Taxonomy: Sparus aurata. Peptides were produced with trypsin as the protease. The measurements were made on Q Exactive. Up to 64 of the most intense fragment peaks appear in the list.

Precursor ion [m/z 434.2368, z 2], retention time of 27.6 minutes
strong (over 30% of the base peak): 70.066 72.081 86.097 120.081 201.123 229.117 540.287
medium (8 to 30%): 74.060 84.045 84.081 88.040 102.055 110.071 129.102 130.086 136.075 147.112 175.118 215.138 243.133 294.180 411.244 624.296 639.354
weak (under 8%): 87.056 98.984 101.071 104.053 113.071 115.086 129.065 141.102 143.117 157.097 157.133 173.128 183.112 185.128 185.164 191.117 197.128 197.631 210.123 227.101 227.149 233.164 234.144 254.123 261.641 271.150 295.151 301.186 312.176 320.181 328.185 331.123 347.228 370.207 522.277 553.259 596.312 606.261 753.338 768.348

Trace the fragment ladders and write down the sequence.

The neutral mass calculated from the precursor m/z 434.2368 and charge 2+ is 866.459 Da.

y ladder as read from the C-terminus, with water plus a proton (19.018) as the base:
y1 175.118: +156.100 = R
y2 312.176: +137.058 = H
y3 411.244: +99.068 = V
y4 540.287: +129.043 = E
y5 639.354: +99.067 = V
MH+ - last y ion: 228.11 = perhaps D + L/I, or E + V, or M + P (order unknown)

From the N-terminus, the b series, with one proton (1.007) as its origin:
b2 229.117: +228.110 = perhaps D + L/I, or E + V, or M + P (order unknown)
b3 328.185: +99.068 = V

Combined: <gap 228.110>VEVHR. These steps give only the mass of each gap.

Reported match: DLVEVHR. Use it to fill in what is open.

DL weighs 228.111, for the gap of 228.110.
Its calculated mass is 866.461 Da, and the precursor gives 866.459.

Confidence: 0.98
Marked peaks:
72.081 immonium V
84.045 immonium E-H2O
86.097 immonium L/I
88.040 a1
102.055 immonium E
110.071 immonium H
175.118 y1
201.123 a2
229.117 b2
261.641 y4-H2O²⁺
295.151 y2-NH3
312.176 y2
320.181 y5²⁺
328.185 b3
411.244 y3
522.277 y4-H2O
540.287 y4
639.354 y5